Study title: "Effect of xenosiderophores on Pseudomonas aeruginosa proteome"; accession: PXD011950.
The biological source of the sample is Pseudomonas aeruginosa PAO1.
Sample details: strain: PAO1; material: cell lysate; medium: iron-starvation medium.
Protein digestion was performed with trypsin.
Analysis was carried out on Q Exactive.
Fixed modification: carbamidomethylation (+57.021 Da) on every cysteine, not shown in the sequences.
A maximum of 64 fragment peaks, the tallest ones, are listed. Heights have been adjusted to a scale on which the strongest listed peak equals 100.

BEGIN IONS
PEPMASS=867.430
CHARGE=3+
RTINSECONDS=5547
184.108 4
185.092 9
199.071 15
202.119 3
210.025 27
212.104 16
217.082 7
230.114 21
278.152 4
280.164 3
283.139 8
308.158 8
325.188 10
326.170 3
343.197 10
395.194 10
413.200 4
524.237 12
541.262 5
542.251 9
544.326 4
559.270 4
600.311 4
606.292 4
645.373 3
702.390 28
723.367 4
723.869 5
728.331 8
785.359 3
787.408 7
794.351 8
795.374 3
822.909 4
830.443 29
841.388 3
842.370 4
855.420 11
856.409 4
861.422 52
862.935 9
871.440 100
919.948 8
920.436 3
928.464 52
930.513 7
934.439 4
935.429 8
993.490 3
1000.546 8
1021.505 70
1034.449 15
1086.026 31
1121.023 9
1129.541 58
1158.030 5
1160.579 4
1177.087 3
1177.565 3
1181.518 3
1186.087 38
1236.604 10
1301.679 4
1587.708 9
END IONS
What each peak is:
y4 544.326
y5 +T 645.373
y6 +G 702.390
y7 +Q 830.443
y9 +AV 1000.546
y10 +C 1160.579
y12^2 +RE 723.367
y14^2 +AQ 822.909
y15^2 +P 871.440
y16^2 +N 928.464
y17^2 +W 1021.505
y18^2 +E 1086.026
y19^2 +S 1129.541
y20^2 +L 1186.087
y21^2 +T 1236.604
b2 +QT 230.114
b3 +L 343.197
b5 +SE 559.270
y15-NH3^2 862.935
y16-NH3^2 919.948
y19-NH3^2 1121.023
y20-H2O^2 1177.087
y20-NH3^2 1177.565
b2-H2O 212.104
b3-H2O 325.188
b3-NH3 326.170
b4-NH3 413.200
b5-H2O 541.262
b5-NH3 542.251
b6-NH3 728.331
b7-H2O 841.388
b7-NH3 842.370
a2 202.119
precursor-H2O^3 861.422
int SE-H2O 199.071
int SE 217.082
int NPA 283.139
y12^2+i 723.869
Call: QTLSEWNPAQRECAVQGTLQQR
Estimated confidence: 99%
Competing matches: -
Matched intensity: 79% | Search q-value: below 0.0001 | Source protein: Pyoverdine synthetase D (pvdD, Q9I182) | Precursor neutral mass: 2599.268 Da | Residues whose order the peaks leave open: A9-Q10, R11-E12, A14-V15, L19-R22
Probable second peptide in the scan: GVESGGEVQGLPAHTFPTDDGGVDMK [z=3] - y2 278.152, y6 606.292, y10 1034.449, y11 1181.518, y15 1587.708